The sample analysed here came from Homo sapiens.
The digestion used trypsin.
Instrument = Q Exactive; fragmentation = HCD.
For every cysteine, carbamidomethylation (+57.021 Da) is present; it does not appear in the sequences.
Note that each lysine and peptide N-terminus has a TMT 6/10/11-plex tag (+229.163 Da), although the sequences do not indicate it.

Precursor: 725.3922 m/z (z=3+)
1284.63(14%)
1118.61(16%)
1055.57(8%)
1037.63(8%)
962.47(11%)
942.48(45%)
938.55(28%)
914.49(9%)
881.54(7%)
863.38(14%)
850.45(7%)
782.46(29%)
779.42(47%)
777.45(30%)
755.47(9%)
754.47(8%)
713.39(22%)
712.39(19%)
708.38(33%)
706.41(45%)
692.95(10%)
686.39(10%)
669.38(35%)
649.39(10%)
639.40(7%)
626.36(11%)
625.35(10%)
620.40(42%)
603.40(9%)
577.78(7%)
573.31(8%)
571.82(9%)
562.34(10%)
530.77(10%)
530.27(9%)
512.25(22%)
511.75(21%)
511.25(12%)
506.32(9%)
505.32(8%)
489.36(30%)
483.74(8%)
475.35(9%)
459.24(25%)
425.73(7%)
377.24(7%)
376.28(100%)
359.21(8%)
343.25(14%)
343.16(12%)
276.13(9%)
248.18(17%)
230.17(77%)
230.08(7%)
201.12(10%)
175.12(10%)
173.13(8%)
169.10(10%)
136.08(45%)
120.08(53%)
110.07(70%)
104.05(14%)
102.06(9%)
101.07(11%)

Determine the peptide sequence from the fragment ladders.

The precursor at m/z 725.3922 with charge 3+ has a neutral mass of 2173.155 Da.

y ladder (C-terminus first), start = water + proton (19.018):
y1 376.28: +357.26 = K(+229.16)
y2 489.36: +113.08 = L/I
y3 649.39: +160.03 = C(+57.02)
y4 706.41: +57.02 = G
y5 777.45: +71.04 = A
Subtract the last y ion from the whole peptide (MH+): 1396.71 = a gap (residues unknown)

b ladder from the N-terminus, baseline proton = 1.007:
b1 343.25: +342.24 = L/I with the terminal +229.16
b2 506.32: +163.07 = Y
b4 708.38: +202.06 = a gap (could be A + M, or D + S, in either order)
b5 779.42: +71.04 = A
b6 942.48: +163.06 = Y
b7 1055.57: +113.09 = L/I
b9 1284.63: +229.06 = a gap (could be D + N, in either order)

Across the two ladders, b 1284.63 to the complement of y 777.45: 113.09 = L/I

These singly charged ions give only part of the sequence: LY{202.06}AYL{229.06}LAGCLK. Leu and Ile weigh the same, so both are written L.

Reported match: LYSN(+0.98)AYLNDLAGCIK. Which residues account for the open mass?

202.06: SN(+0.98), 202.059 by calculation
229.06: ND, 229.070 by calculation
The whole peptide comes to 2173.149 Da, against 2173.155 measured.

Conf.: 98%
Ions assigned:
ion	m/z
y1	376.28
intact tag	230.17
b5	779.42
y4	706.41
Y immonium	136.08
b6	942.48
b4	708.38
y2	489.36
y5	777.45
b1	343.25
b9	1284.63
int LND	343.16
y3	649.39
b2	506.32
b7	1055.57